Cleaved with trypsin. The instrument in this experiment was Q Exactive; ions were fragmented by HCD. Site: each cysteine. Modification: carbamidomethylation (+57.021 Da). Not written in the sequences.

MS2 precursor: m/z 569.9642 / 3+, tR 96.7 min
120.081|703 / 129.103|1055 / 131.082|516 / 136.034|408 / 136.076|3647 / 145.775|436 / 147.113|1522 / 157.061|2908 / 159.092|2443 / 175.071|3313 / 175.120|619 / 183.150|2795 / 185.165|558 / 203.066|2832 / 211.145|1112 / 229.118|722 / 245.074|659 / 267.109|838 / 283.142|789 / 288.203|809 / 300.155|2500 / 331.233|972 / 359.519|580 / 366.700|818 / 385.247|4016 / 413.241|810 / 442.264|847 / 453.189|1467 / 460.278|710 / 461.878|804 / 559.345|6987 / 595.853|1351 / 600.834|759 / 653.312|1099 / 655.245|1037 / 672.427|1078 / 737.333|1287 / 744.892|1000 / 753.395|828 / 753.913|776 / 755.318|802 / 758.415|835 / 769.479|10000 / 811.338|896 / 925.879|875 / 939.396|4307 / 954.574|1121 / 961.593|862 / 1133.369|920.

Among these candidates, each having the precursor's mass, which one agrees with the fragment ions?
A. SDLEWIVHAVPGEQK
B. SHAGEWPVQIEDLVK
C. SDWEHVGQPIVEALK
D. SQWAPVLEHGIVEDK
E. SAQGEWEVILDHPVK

SDWEHVGQPIVEALK, listed as C. Matched fragment ions of the b and y series: 3 for A, 1 for B, 13 for C, 1 for D and 1 for E.

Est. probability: 99%
Explained peaks:
m/z 129.103: y1-H2O
m/z 147.113: y1
m/z 159.092: imm. W
m/z 175.071: a2
m/z 183.150: PI-CO internal
m/z 203.066: b2
m/z 211.145: PI internal
m/z 229.118: VE internal
m/z 267.109: EH internal
m/z 283.142: GQP internal
m/z 300.155: VEA internal
m/z 331.233: y3
m/z 385.247: y7^2+
m/z 413.241: IVEA internal
m/z 442.264: y4-H2O
m/z 453.189: WEH internal
m/z 460.278: y4
m/z 559.345: y5
m/z 595.853: y11^2+
m/z 655.245: b5
m/z 672.427: y6
m/z 744.892: y13-NH3^2+
m/z 769.479: y7
m/z 811.338: b7
m/z 939.396: b8
m/z 954.574: y9